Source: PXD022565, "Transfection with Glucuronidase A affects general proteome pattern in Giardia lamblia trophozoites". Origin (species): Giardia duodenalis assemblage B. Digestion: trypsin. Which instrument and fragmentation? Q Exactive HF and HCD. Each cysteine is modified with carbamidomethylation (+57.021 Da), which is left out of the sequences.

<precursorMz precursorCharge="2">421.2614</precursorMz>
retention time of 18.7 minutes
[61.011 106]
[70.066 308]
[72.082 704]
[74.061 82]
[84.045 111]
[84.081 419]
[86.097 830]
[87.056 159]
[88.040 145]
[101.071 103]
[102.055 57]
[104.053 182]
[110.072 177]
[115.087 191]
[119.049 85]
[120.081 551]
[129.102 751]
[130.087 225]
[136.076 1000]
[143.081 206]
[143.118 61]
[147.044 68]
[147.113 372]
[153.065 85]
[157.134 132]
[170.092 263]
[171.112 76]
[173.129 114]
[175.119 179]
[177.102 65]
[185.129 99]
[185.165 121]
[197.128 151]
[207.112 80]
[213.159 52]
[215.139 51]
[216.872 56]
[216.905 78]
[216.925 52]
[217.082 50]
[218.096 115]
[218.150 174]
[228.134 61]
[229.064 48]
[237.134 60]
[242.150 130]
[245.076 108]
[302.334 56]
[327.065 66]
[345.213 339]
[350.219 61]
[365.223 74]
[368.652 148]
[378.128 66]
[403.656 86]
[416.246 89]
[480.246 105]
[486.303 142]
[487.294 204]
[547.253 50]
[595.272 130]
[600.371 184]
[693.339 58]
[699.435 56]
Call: AAVLAAPTK, probability 99%
PTMs: none | Error: +1.6 ppm | Intensity explained: 46% | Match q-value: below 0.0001 | Order not fixed by the main ion series: P7-T8
Fragment matches: 147.113 [y1 +K] | 345.213 [y3 +PT] | 416.246 [y4 +A] | 487.294 [y5 +A] | 600.371 [y6 +L] | 699.435 [y7 +V] | 350.219 [y7++] | 143.081 [b2 +AA] | 242.150 [b3 +V] | 129.102 [y1-H2O] | 130.087 [y1-NH3] | 115.087 [a2] | 70.066 [imm P] | 72.082 [imm V] | 74.061 [imm T] | 84.081 [imm K-NH3] | 86.097 [imm L/I]